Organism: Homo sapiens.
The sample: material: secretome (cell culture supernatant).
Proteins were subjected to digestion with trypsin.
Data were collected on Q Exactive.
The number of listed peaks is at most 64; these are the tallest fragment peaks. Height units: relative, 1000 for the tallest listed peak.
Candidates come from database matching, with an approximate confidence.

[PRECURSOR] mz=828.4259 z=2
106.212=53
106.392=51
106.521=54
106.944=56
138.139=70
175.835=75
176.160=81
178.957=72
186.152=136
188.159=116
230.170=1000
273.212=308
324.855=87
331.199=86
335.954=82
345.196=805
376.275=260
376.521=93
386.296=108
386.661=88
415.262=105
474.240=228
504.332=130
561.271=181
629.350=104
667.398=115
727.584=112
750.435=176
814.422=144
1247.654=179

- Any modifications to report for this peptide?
  Yes. What should be reported: a TMT 6/10/11-plex tag on the N-terminus, oxidation on M7 and a TMT 6/10/11-plex tag on K10.

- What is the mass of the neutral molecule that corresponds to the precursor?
  Evaluating 2 × (m/z − 1.00728) gives 1654.837 Da.

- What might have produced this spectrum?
  (+229.16)-DPTNGQM(+15.99)YQK(+229.16)
P(correct): 0.99

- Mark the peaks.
  230.170 intact tag | 345.196 b1+ | 376.275 y1+ | 504.332 y2+ | 667.398 y3+ | 750.435 y4-CH4SO+ | 814.422 y4+ | 1247.654 y9-CH4SO+

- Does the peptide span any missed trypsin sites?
  None were missed.

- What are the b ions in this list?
  b1.

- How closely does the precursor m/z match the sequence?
  By calculation the m/z is 828.4268, which means an error of -1.1 ppm.